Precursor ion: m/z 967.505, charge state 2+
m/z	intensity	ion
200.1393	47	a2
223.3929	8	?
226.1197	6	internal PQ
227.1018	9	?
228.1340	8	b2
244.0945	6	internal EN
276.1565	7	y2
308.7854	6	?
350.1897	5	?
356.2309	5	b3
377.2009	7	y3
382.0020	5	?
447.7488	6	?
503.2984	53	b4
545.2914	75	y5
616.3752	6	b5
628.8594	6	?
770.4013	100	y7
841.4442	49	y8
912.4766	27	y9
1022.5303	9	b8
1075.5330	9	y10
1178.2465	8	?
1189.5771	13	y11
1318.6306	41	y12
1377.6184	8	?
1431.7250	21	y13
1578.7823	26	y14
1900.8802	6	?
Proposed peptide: NIKFIENYAAPQPATEK, 0.99
Theoretical neutral mass: 1932.9945 Da
Intensity explained: 89%
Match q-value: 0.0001
Protein match: Peptidyl-prolyl cis-trans isomerase (NVIE_012080, A0A060HPH9)
Position in protein: 208-224

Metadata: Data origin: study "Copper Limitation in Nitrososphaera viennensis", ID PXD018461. The sample under study is from Nitrososphaera viennensis EN76. Sample conditions: strain: EN76; material: cells; treatment: copper limitation (TETA chelator); time: 13 days; extract: TRIzol protein extract. Digestion enzyme: trypsin. Run on Q Exactive Plus. Note that fragments of known charge are reported as if singly charged.